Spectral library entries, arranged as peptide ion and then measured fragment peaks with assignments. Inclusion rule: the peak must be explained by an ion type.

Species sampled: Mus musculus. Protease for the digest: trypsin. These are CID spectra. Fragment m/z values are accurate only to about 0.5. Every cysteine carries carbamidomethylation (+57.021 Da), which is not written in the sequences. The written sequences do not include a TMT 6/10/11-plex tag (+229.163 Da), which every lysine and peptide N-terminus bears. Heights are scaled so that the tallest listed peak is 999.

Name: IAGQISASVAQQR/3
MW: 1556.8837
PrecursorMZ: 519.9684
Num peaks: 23
303.2 161 y2
344.7 38 y6^2
380.1 48 y7^2
391.2 146 b6-H2O^2
400.1 188 b6^2
423.9 54 y8^2
426.8 636 b7-H2O^2
431.1 312 y3
435.7 121 b7^2
470.1 765 b8-H2O^2
479.1 271 b8^2
502.1 888 y4
503.1 96 y4 M+1
513.9 999 p-H2O^3
528.7 182 b9^2
564.3 763 b10^2
599.3 83 b4
601.1 144 y5
688.1 236 y6
689.0 53 y6 M+1
692.3 107 b12^2
759.1 48 y7
870.3 36 b7
Reliability: 99%

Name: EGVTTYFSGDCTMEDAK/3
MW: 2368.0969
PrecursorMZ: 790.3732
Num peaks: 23
376.2 999 y1
377.2 156 y1 M+1
447.2 522 y2
515.1 188 b3
562.1 554 y3
563.1 208 y3 M+1
616.0 117 b4
628.0 110 y9^2
691.2 575 y4
692.2 212 y4 M+1
717.1 191 b5
723.7 153 b11^2
745.3 135 y11^2
822.1 229 y5
839.7 168 b13^2
880.1 385 b6
904.4 300 b14^2
952.9 181 b15-H2O^2
962.0 214 b15^2
997.0 451 b16^2 or y16-H2O^2
1027.2 460 b7
1028.2 202 b7 M+1
1114.3 140 b8
Reliability: 99%

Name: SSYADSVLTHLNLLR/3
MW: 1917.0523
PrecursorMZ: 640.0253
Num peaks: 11
376.2 266 a2
490.3 235 y8^2
515.2 231 y4
583.4 173 y10^2
633.9 999 p-H2O^3
753.2 205 b5
765.3 210 y6
840.3 109 b6
866.3 257 y7
872.3 137 b14^2
939.3 252 b7
Reliability: 95%

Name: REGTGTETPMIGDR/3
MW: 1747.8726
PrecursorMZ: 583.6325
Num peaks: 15
175.2 71 y1
330.2 27 y3-NH3
344.9 85 y6^2
347.3 34 y3
416.2 34 b6^2
460.2 54 y4
481.0 363 b7^2
531.5 518 b8^2
577.8 481 p-H2O^3
591.4 48 y5
645.4 194 b10^2
688.3 291 y6
689.3 91 y6 M+1
702.1 137 b11^2
788.3 999 b13^2
Reliability: 99%

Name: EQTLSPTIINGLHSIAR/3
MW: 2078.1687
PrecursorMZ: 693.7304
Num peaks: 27
434.1 70 y8^2
446.1 223 y4
487.0 47 b2
490.8 157 y9^2
541.3 371 b8-H2O^2
547.2 72 y10^2
583.2 290 y5
588.1 83 b3
637.2 84 y12-H2O^2
646.3 338 y12^2
687.7 999 p-H2O^3
701.1 225 b4
702.2 54 b4 M+1
753.2 283 y7
754.3 60 y7 M+1
788.1 513 b5
789.1 154 b5 M+1
817.4 286 b13^2
860.9 109 y16^2 or b14^2
867.2 511 y8
868.2 164 y8 M+1
908.3 57 b15-H2O^2
953.0 276 b16^2
980.3 329 y9
981.4 101 y9 M+1
986.2 200 b7
1099.4 194 b8
Reliability: 99%